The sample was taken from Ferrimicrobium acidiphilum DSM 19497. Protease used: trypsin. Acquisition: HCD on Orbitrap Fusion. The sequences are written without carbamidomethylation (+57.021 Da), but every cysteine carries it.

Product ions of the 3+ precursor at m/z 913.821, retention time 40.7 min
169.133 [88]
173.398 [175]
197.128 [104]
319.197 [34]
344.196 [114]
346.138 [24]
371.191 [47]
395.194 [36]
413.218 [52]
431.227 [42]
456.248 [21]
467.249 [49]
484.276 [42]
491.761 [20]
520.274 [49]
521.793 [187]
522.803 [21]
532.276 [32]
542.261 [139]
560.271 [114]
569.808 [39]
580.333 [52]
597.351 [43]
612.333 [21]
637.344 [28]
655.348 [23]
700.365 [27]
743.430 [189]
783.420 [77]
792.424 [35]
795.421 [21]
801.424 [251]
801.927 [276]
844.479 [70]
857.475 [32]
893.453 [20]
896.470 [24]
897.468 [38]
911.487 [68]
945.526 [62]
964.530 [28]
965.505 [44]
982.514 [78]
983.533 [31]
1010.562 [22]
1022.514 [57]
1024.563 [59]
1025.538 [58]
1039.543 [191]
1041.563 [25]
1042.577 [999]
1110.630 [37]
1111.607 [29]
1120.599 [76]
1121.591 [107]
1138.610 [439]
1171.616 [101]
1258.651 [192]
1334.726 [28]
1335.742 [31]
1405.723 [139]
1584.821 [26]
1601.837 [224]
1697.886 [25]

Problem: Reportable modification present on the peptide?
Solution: No modifications to list.

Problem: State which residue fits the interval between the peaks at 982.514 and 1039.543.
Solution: gap=57.029; residue=glycine (G); residue mass=57.021

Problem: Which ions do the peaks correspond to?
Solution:
  319.197 y3
  743.430 y7
  844.479 y8
  945.526 y9
  1042.577 y10
  521.793 y10++
  1171.616 y11
  1258.651 y12
  1405.723 y13
  1601.837 y15
  801.424 y15++
  371.191 b3
  484.276 b4
  783.420 b7
  911.487 b8
  982.514 b9
  1039.543 b10
  1138.610 b11
  1334.726 b13
  1697.886 b16
  1024.563 y10-H2O
  1025.538 y10-NH3
  1584.821 y15-NH3
  792.424 y15-H2O++
  467.249 b4-NH3
  580.333 b5-NH3
  965.505 b9-NH3
  1022.514 b10-NH3
  1120.599 b11-H2O
  1121.591 b11-NH3
  169.133 internal VP-CO
  197.128 internal VP
  344.196 internal PVF
  431.227 internal PVFS
  560.271 internal PVFSE
  801.927 y15++ isotope

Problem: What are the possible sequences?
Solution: QLEILGEQAGVPVFSEPTTPVEVATK
P(correct): 99%

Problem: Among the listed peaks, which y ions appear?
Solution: y3, y7, y8, y9, y10, y11, y12, y13 and y15.

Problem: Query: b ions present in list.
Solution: b3, b4, b7, b8, b9, b10, b11, b13 and b16.